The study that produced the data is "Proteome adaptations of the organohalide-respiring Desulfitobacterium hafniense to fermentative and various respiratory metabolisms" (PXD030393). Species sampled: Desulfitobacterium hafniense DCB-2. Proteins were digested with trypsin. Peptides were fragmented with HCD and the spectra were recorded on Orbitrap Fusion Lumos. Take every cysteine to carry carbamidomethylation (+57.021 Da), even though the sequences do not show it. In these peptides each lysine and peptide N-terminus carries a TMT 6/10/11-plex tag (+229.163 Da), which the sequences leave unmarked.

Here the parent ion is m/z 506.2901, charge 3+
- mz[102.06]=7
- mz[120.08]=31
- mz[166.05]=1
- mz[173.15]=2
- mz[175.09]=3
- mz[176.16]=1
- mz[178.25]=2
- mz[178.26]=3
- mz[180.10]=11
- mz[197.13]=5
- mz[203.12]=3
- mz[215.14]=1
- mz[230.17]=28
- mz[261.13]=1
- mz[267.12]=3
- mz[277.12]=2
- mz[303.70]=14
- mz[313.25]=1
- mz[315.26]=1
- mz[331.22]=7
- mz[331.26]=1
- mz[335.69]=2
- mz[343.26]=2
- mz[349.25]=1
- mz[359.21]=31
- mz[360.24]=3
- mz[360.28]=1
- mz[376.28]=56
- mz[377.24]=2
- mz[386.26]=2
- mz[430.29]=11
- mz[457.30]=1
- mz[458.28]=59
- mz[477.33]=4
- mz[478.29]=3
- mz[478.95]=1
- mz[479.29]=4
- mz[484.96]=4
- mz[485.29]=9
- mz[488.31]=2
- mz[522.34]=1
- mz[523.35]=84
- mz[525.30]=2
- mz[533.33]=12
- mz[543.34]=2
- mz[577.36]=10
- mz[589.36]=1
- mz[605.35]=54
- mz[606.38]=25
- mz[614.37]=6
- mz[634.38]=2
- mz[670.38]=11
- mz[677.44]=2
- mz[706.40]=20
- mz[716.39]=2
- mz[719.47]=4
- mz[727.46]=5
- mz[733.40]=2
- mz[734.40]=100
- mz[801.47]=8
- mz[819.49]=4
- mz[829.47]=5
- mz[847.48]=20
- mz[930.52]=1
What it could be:
1) EVFELM[Oxidation]FK (99%)
Modified residues: oxidation on M6; Formula: C66[13C]8H115N11[15N]2O18S; Calculated monoisotopic mass: 1515.8413 Da; Precursor mass error: +4.7 ppm; Bonds covered: 7 of 7; Protein's organism: Desulfitobacterium hafniense; Precursor neutral mass: 1515.848 Da; Stretches of unproven order: none
Identified fragments:
102.06,imm(E)
120.08,imm(F)
230.17,cleaved tag
261.13,LM[Oxidation] internal
277.12,FE internal
303.70,y3-CH4SO++
331.22,a1
335.69,y3++
359.21,b1
376.28,y1
430.29,a2
458.28,b2
484.96,precursor-CH4SO+++
523.35,y2
577.36,a3
605.35,b3
606.38,y3-CH4SO
670.38,y3
706.40,a4
716.39,b4-H2O
719.47,y4-CH4SO
734.40,b4
819.49,a5
829.47,b5-H2O
847.48,b5
930.52,b6-CH4SO